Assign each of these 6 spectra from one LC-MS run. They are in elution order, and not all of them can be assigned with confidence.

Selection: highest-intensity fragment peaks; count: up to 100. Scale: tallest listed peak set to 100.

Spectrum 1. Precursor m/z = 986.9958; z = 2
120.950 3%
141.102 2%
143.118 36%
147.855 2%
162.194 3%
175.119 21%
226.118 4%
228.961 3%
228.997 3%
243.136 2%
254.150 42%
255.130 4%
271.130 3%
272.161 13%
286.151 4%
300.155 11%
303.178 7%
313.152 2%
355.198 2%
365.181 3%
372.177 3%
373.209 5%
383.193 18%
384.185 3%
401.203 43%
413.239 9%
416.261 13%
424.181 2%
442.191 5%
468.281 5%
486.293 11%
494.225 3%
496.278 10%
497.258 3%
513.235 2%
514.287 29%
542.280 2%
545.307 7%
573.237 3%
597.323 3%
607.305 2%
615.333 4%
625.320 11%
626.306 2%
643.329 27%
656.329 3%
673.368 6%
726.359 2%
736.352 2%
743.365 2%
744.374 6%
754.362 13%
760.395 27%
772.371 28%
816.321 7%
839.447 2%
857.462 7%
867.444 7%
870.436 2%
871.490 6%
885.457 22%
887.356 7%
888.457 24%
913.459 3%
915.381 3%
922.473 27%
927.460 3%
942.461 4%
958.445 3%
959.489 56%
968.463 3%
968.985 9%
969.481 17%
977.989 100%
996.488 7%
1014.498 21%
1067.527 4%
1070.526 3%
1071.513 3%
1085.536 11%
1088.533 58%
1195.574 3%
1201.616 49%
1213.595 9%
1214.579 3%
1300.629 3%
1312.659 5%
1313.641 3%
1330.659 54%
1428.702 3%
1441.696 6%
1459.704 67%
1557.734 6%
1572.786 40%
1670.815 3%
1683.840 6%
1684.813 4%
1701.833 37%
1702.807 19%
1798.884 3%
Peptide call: EK[Methyl]EIEELEAQSQELQR (confidence 85%)
Elemental formula: C82H137N23O33
Precursor mass error: +1.1 ppm
Share of listed intensity explained: 82%
Cleavages seen: 15 of 15
Peak annotations: 175.119 y1, 243.136 internal EI, 254.150 b2-H2O, 272.161 b2, 286.151 y2-NH3, 303.178 y2, 372.177 internal EIE, 373.209 a3, 383.193 b3-H2O, 401.203 b3, 416.261 y3, 486.293 a4, 496.278 b4-H2O, 497.258 b4-NH3, 514.287 b4, 545.307 y4, 607.305 b10^2, 615.333 a5, 625.320 b5-H2O, 626.306 b5-NH3, 643.329 b5, 673.368 y5, 743.365 y6-NH3, 744.374 a6, 754.362 b6-H2O, 760.395 y6, 772.371 b6, 857.462 a7, 867.444 b7-H2O, 870.436 y7-H2O, 885.457 b7, 888.457 y7, 922.473 y15^2, 942.461 y8-NH3, 959.489 y8, 977.989 prec-H2O^2, 996.488 b8-H2O, 1014.498 b8, 1067.527 b9-H2O, 1070.526 y9-H2O, 1071.513 y9-NH3, 1085.536 b9, 1088.533 y9, 1195.574 b10-H2O, 1201.616 y10, 1213.595 b10, 1300.629 b11, 1312.659 y11-H2O, 1313.641 y11-NH3, 1330.659 y11, 1441.696 y12-H2O, 1459.704 y12, 1557.734 b13, 1572.786 y13, 1670.815 b14, 1684.813 y14-NH3, 1701.833 y14, 1798.884 b15

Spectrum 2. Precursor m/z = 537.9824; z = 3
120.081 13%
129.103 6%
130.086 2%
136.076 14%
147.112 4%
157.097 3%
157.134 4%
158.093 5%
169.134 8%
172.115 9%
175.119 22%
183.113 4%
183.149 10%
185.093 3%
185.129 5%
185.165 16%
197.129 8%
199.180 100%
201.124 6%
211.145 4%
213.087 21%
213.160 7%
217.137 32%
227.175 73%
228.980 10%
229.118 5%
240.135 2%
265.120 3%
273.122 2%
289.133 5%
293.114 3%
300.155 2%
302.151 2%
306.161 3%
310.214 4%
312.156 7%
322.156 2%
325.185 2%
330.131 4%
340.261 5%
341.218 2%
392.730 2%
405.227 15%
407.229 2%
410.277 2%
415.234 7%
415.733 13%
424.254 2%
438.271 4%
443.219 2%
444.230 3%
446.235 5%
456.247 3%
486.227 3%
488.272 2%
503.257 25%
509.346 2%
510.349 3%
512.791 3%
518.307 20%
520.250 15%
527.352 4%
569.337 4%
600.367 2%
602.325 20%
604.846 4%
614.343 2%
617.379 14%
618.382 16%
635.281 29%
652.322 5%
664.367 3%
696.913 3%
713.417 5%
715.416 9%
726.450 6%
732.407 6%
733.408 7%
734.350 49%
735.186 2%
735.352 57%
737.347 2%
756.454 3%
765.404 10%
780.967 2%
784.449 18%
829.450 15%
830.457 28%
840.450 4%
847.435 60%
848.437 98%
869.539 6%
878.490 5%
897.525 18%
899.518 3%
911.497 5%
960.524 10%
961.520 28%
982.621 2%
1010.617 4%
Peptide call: GVRPFGVALIVGGVDR (confidence 90%)
Elemental formula: C73H122N22O19
Precursor mass error: -0.2 ppm
Share of listed intensity explained: 15%
Cleavages seen: 9 of 15
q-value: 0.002
Peak annotations: 120.081 imm(F), 129.103 a2, 157.097 b2, 158.093 y1-NH3, 175.119 y1, 273.122 y2-NH3, 392.730 b8^2, 446.235 y4, 486.227 y5-NH3, 503.257 y5, 602.325 y6, 614.343 b6, 713.417 b7, 715.416 y7, 756.454 a8, 784.449 b8, 869.539 a9, 897.525 b9, 899.518 y9, 982.621 a10, 1010.617 b10

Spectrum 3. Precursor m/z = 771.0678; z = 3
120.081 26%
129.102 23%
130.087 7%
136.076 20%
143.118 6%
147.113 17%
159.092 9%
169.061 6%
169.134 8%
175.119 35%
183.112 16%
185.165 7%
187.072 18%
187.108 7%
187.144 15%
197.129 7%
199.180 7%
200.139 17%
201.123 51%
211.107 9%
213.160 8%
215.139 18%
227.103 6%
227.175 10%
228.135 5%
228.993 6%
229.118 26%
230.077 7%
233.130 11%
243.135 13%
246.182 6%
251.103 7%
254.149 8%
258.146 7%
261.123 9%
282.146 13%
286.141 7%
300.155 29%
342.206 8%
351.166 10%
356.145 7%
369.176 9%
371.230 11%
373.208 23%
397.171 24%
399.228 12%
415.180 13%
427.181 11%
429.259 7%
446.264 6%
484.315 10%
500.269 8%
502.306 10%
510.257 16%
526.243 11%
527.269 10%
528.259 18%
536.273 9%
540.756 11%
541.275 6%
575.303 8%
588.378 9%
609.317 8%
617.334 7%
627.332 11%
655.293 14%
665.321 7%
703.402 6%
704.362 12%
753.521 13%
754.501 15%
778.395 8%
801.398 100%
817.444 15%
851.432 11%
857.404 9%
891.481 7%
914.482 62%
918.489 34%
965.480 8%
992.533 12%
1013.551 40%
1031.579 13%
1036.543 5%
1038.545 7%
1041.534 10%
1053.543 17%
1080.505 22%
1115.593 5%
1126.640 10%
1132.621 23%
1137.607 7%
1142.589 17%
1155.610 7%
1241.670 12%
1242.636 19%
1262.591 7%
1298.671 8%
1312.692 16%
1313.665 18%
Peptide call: KM[Oxidation]LIDSFNDVTITNDGATIVK (confidence 99%)
Elemental formula: C100H167N25O35S
Precursor mass error: +1.7 ppm
Share of listed intensity explained: 19%
Cleavages seen: 14 of 20
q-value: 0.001
Peak annotations: 120.081 imm(F), 129.102 y1-H2O, 130.087 y1-NH3, 147.113 y1, 246.182 y2, 502.306 b4, 540.756 b9^2, 588.378 y6, 617.334 b5, 703.402 y7, 704.362 b6, 817.444 y8, 851.432 b7, 918.489 y9, 965.480 b8, 1031.579 y10, 1080.505 b9, 1115.593 y11-NH3, 1132.621 y11

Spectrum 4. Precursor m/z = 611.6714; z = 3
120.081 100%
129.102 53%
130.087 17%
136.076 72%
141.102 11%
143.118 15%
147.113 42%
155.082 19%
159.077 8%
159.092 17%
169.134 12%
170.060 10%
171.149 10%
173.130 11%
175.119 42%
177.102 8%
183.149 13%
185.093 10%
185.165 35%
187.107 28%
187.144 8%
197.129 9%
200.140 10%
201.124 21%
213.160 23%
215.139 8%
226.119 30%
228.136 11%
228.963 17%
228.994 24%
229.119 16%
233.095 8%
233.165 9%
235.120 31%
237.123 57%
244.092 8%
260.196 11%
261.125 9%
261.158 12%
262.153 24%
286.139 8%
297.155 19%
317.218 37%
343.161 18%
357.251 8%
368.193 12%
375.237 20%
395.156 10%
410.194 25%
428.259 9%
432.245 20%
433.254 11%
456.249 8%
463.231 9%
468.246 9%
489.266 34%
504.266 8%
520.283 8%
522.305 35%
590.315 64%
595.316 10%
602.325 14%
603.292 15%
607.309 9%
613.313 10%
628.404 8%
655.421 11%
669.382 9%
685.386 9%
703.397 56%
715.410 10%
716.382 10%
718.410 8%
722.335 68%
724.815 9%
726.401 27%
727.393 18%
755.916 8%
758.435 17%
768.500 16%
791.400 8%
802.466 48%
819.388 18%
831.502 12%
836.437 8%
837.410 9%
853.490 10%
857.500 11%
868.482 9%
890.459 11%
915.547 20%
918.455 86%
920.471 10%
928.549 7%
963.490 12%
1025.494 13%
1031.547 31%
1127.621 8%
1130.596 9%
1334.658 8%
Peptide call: KYEVSDPVIVLTGN[Deamidated]GLK (confidence 99%)
Elemental formula: C83H137N19O27
Precursor mass error: -0.4 ppm
Share of listed intensity explained: 39%
Cleavages seen: 12 of 16
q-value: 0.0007
Peak annotations: 129.102 y1-H2O, 130.087 y1-NH3, 136.076 imm(Y), 147.113 y1, 260.196 y2, 286.139 internal N[Deamidated]GL, 317.218 y3, 343.161 internal GN[Deamidated]GL, 410.194 b7^2, 432.245 y4, 489.266 y5, 590.315 y6, 607.309 b5, 685.386 y7-H2O, 703.397 y7, 722.335 b6, 802.466 y8, 819.388 b7, 890.459 a8, 915.547 y9, 918.455 b8, 1031.547 b9, 1130.596 b10

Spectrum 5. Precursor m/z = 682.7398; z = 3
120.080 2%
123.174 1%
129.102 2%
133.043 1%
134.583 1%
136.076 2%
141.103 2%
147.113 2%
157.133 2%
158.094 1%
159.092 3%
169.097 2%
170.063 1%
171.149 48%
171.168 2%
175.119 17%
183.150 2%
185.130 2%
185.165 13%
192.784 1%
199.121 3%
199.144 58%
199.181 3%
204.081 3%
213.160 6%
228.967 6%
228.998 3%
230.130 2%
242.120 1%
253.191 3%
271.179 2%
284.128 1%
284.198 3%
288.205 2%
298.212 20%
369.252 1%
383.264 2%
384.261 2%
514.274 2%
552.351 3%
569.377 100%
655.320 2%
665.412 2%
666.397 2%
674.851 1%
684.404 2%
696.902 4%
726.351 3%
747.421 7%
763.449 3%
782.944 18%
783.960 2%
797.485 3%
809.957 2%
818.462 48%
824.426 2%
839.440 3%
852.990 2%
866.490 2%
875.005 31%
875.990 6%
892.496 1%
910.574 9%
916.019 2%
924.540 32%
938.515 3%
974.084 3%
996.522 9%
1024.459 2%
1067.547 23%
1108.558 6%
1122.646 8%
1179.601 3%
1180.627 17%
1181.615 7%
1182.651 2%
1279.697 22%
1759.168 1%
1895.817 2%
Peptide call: VVVIAATNRPDIIDPALLR (confidence 50%); alternatively VVVIAATNRPDILDPALLR (confidence 50%)
I/L variants: identical fragment masses.
Peak annotations for the first candidate: 141.103 internal PA-CO, 157.133 internal IA-CO, 158.094 y1-NH3, 169.097 internal PA, 171.149 a2, 175.119 y1, 185.130 internal IA, 185.165 internal VI-CO, 199.144 b2, 213.160 internal VI, 271.179 y2-NH3, 284.198 internal VIA, 288.205 y2, 298.212 b3, 383.264 internal VVIA, 384.261 y3-NH3, 552.351 y5-NH3, 569.377 y5, 666.397 y6-H2O, 684.404 y6, 696.902 y12^2, 747.421 y13^2, 782.944 y14^2, 797.485 y7, 818.462 y15^2, 866.490 y16-NH3^2, 875.005 y16^2, 910.574 y8, 916.019 y17-NH3^2, 924.540 y17^2, 1122.646 y10

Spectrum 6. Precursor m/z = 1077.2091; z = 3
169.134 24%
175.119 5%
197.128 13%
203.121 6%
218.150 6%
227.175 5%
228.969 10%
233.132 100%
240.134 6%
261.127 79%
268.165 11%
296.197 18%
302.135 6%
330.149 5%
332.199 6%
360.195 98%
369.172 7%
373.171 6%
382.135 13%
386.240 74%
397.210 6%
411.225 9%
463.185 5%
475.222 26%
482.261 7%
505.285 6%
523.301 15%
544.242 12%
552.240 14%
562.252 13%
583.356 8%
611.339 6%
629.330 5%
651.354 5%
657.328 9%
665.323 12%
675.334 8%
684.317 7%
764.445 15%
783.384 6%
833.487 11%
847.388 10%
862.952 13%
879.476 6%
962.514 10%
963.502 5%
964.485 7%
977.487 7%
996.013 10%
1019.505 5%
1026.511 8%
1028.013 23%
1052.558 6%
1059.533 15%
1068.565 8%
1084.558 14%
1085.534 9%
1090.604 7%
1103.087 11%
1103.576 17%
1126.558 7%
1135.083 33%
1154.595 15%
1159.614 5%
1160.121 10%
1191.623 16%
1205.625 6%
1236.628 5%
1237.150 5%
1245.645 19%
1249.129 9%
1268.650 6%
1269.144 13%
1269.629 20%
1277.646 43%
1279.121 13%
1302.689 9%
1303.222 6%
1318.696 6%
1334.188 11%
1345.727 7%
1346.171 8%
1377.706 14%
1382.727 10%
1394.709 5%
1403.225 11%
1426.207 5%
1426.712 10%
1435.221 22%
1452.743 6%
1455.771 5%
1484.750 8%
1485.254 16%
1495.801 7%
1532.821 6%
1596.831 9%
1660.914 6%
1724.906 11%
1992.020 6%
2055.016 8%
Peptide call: M[Oxidation]LVDSLGDITITNDGATILDKMDLQHPTGK as its M+1 isotope (confidence 99%)
Elemental formula: C137H230N36O49S2
Share of listed intensity explained: 60%
Cleavages seen: 18 of 29
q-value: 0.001
Peak annotations: 197.128 b2-CH4SO, 227.175 internal IL, 233.132 a2, 261.127 b2, 296.197 b3-CH4SO, 302.135 internal VDS, 332.199 a3, 360.195 b3, 373.171 internal DSLG, 411.225 b4-CH4SO, 475.222 b4, 544.242 b5-H2O, 562.252 b5, 611.339 b6-CH4SO, 657.328 b6-H2O, 675.334 b6, 783.384 b8-CH4SO, 847.388 b8, 862.952 y16^2, 977.487 y18^2, 1019.505 y19-NH3^2, 1026.511 y9, 1028.013 y19^2, 1084.558 y20^2, 1126.558 y21-NH3^2, 1135.083 y21^2, 1154.595 y10, 1191.623 y22^2, 1249.129 y23^2, 1268.650 y24-H2O^2, 1269.144 y24-NH3^2, 1269.629 y11, 1277.646 y24^2, 1334.188 y25^2, 1377.706 y26^2, 1382.727 y12, 1426.207 y27-H2O^2, 1426.712 y27-NH3^2, 1435.221 y27^2, 1484.750 y28^2, 1485.254 y28^2+i, 1495.801 y13, 1596.831 y14, 1724.906 y16, 2055.016 y19

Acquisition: Digested with trypsin. Data were collected with HCD fragmentation on Orbitrap Exploris 480.